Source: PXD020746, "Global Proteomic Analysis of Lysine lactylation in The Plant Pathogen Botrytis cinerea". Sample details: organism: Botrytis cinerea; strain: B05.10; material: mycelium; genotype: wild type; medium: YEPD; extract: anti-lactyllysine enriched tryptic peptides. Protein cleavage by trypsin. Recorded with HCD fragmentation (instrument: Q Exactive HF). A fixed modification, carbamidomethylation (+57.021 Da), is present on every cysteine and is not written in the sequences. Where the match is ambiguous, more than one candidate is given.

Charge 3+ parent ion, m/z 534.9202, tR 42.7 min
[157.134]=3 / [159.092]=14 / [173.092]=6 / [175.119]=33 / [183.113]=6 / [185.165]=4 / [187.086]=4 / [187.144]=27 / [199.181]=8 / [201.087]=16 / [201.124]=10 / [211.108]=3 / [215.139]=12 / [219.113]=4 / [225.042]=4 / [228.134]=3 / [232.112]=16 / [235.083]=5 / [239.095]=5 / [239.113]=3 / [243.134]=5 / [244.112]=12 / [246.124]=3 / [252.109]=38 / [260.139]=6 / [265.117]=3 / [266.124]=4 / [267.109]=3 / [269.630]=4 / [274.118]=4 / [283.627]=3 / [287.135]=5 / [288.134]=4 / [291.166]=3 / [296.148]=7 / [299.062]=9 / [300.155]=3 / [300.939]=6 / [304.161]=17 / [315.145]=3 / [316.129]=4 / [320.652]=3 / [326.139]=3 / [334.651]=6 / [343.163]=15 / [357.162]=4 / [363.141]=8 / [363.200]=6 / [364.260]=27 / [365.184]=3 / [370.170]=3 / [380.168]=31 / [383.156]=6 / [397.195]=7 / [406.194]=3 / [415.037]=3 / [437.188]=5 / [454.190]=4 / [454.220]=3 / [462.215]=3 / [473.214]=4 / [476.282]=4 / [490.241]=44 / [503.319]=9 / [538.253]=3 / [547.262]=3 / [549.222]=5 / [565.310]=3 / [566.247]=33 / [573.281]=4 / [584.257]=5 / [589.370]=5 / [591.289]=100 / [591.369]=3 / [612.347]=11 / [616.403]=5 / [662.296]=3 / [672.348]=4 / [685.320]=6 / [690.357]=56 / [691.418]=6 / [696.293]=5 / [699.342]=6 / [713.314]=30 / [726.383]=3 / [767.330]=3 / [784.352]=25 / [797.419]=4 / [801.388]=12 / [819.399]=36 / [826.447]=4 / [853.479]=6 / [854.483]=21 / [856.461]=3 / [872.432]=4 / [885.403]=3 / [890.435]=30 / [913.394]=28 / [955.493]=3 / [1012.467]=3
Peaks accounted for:
| m/z | ion |
|---|---|
| 175.12 | y1 |
| 304.16 | y2 |
| 490.24 | y3 |
| 591.29 | y4 |
| 296.15 | y4^2 |
| 690.36 | y5 |
| 819.40 | y6 |
| 890.44 | y7 |
| 252.11 | b2 |
| 380.17 | b3 |
| 566.25 | b4 |
| 283.63 | b4^2 |
| 713.31 | b5 |
| 357.16 | b5^2 |
| 784.35 | b6 |
| 913.39 | b7 |
| 1012.47 | b8 |
| 287.14 | y2-NH3 |
| 473.21 | y3-NH3 |
| 573.28 | y4-H2O |
| 672.35 | y5-H2O |
| 801.39 | y6-H2O |
| 872.43 | y7-H2O |
| 235.08 | b2-NH3 |
| 363.14 | b3-NH3 |
| 549.22 | b4-NH3 |
| 696.29 | b5-NH3 |
| 767.33 | b6-NH3 |
| 538.25 | a4 |
| 685.32 | a5 |
| 885.40 | a7 |
| 173.09 | internal-AE-CO |
| 183.11 | internal-VT-H2O |
| 201.09 | internal-AE |
| 201.12 | internal-VT |
| 219.11 | internal-FA |
| 260.14 | internal-TW-CO |
| 266.12 | internal-HQ |
| 288.13 | internal-TW |
| 300.16 | internal-AEV |
| 315.15 | internal-QW |
| 316.13 | internal-WE |
| 462.22 | internal-QWF |
| 159.09 | immonium W |
Hits:
1) NHQWFAEVTWER, probability 99%
Modified residues: none; Elemental formula: C74H99N21O20; Precursor mass error: +0.8 ppm; Share of listed intensity explained: 66%; Bonds covered: 10 of 11; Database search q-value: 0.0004; Neutral mass: 1601.739 Da; Residues whose order the peaks leave open: N1-H2
Likely interfering peptide: TLYTLISTR (2+, m/z 534.31): b2 215.14, y3 363.20, y4 476.28, y5 589.37, y7 853.48